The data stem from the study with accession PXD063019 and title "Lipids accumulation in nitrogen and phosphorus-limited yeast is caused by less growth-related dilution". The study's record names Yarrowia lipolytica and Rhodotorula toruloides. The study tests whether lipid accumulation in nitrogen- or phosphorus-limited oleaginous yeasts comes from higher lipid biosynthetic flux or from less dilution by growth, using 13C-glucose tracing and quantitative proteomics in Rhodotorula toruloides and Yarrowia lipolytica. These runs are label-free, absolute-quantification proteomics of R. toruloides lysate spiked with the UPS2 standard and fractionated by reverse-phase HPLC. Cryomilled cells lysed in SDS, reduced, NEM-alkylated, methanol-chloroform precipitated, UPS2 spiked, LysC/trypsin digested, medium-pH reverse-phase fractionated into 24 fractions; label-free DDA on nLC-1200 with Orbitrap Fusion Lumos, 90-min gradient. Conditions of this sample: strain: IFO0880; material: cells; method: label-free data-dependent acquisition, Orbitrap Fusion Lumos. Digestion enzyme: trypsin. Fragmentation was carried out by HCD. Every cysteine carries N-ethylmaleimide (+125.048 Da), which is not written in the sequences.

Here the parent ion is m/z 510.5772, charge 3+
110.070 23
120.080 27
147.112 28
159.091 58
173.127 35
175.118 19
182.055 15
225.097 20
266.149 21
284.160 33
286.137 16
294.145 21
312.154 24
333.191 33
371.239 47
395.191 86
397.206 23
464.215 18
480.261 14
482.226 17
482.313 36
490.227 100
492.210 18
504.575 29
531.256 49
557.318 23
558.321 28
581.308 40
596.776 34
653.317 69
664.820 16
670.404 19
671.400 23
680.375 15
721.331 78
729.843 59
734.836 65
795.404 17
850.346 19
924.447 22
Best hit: AH(+15.99)LMHEDVTFWK, probability 0.60 or AHLM(+15.99)HEDVTFWK, probability 0.35
Too few site-determining ions to place the modification firmly.
Neutral mass: 1528.710 Da
Fragment annotation, assuming the first: 147.112 is y1 +K, 333.191 is y2 +W, 480.261 is y3 +F, 581.308 is y4 +T, 680.375 is y5 +V, 795.404 is y6 +D, 924.447 is y7 +E, 531.256 is y8++ +H, 596.776 is y9++ +M, 653.317 is y10++ +L, 729.843 is y11++ +H(+15.99), 225.097 is b2 +AH(+15.99), 850.346 is b7, 721.331 is y11-NH3++, 504.575 is p-H2O+++, 110.070 is H immonium, 120.080 is F immonium, 159.091 is W immonium